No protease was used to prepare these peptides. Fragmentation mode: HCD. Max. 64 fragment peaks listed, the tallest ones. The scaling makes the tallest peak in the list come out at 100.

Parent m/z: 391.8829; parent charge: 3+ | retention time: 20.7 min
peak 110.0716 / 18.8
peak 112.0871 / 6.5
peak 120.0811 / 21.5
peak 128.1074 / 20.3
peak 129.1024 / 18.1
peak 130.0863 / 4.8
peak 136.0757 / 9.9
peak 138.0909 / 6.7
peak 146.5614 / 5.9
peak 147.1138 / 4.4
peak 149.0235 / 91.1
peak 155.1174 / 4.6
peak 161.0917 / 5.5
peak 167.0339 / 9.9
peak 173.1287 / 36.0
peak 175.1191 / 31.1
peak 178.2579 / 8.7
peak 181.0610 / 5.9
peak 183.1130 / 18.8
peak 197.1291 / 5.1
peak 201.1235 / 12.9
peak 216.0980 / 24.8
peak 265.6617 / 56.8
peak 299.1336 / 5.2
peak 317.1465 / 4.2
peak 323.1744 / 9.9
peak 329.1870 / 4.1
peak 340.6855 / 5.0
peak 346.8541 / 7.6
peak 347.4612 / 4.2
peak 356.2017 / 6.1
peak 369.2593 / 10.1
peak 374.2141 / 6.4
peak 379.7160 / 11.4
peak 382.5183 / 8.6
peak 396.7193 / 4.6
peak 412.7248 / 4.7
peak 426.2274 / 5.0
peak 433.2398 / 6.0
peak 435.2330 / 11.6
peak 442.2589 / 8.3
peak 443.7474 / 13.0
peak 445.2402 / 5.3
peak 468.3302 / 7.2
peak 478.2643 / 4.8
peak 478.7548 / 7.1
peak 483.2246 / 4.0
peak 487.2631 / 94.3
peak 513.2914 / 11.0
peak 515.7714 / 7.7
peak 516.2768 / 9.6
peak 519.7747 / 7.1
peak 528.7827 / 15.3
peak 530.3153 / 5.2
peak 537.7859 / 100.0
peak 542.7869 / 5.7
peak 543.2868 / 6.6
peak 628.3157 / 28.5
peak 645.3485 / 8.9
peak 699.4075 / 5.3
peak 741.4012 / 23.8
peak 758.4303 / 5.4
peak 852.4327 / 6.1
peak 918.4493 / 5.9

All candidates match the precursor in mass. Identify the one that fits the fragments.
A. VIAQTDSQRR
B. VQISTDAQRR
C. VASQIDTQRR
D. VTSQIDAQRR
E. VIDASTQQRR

Best fit: D
A count of matched b and y ions gives 2 for A, 6 for B, 2 for C, 11 for D and 2 for E.

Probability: 99%
Explained peaks:
  112.0871 imm R-NH3
  173.1287 a2
  175.1191 y1
  183.1130 b2-H2O
  201.1235 b2
  216.0980 internal SQ
  265.6617 y4++
  299.1336 internal TSQ-H2O
  317.1465 internal TSQ
  323.1744 y5++
  356.2017 internal AQR
  379.7160 y6++
  435.2330 y7-NH3++
  443.7474 y7++
  478.7548 y8-NH3++
  487.2631 y8++
  513.2914 y4-NH3
  528.7827 y9-H2O++
  530.3153 y4
  537.7859 y9++
  628.3157 y5-NH3
  645.3485 y5
  741.4012 y6-NH3
  758.4303 y6